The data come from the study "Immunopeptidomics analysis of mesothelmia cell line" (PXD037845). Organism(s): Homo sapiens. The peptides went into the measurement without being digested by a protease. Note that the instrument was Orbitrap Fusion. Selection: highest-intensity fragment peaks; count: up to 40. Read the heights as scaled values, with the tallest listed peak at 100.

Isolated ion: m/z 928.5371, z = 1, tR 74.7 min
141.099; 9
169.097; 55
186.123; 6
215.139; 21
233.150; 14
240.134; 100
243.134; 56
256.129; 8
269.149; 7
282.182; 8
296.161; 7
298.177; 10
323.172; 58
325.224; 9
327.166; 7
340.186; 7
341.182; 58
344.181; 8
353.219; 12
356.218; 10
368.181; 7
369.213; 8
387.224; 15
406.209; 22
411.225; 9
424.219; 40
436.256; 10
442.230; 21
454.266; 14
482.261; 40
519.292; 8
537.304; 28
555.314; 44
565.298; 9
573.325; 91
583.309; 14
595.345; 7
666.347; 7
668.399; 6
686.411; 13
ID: LEIPAATTI
How sure: fair, 70%
Also possible: LELAQLEL (speculative, 25%)
Different peptides fit this precursor.
Peaks accounted for for the first candidate:
215.139 a2
233.150 y2
240.134 internal-PAA
243.134 b2
282.182 internal-IPA
340.186 internal-EIP
341.182 internal-PAAT
353.219 internal-IPAA
356.218 b3
387.224 y4-H2O
411.225 internal-EIPA
442.230 internal-PAATT
555.314 y6-H2O
573.325 y6
595.345 b6
668.399 y7-H2O
686.411 y7